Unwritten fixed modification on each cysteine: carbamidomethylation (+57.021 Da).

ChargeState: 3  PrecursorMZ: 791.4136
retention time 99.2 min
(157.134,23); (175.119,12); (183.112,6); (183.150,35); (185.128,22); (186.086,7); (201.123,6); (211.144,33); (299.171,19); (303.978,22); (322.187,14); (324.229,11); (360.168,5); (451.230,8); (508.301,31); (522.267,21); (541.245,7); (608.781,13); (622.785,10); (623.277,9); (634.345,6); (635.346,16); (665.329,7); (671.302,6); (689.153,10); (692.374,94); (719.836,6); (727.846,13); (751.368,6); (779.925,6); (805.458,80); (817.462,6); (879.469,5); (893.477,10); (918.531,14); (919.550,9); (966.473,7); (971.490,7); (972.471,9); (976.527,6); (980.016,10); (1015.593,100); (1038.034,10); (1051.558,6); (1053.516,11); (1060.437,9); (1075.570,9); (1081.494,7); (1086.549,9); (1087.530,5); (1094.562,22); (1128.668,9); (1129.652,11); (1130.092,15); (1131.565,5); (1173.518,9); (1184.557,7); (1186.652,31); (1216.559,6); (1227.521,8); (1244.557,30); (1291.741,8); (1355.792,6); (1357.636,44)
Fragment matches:
  157.134 a2
  175.119 y1
  183.112 int SI-H2O
  183.150 int LP-CO
  185.128 b2
  186.086 int AN
  201.123 int SI
  211.144 int LP
  299.171 b3
  322.187 y2
  324.229 int LPI
  451.230 y3
  508.301 y9 2+
  522.267 y4
  541.245 b10 2+
  622.785 b11 2+
  635.346 y5
  692.374 y6
  727.846 b13 2+
  805.458 y7
  918.531 y8
  980.016 y17 2+
  1015.593 y9
  1081.494 b10
  1094.562 y19 2+
  1128.668 y10
  1216.559 a11
  1227.521 b11-NH3
  1244.557 b11
  1291.741 y11
  1357.636 b12
Possible identities:
1. IANDSSINHEYLPILGLAEFR | 0.99
Modified residues: none; Elemental formula: C107H166N28O33; Matched intensity: 71%; Cleavages seen: 14 of 20; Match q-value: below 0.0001; Protein: Aspartate aminotransferase, cytoplasmic (GOT1, P33097); Residues: 61-81; Species: Bos taurus; Neutral mass: 2371.219 Da; Order not shown by the fragments: I1-A2, S5-E10

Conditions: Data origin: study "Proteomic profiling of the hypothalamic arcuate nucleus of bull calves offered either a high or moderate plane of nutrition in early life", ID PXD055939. The biological source of the sample is Bos taurus. The sample: material: hypothalamic arcuate nucleus. Digestion protease: trypsin. For these measurements the instrument was Q Exactive HF and fragmentation was done by HCD.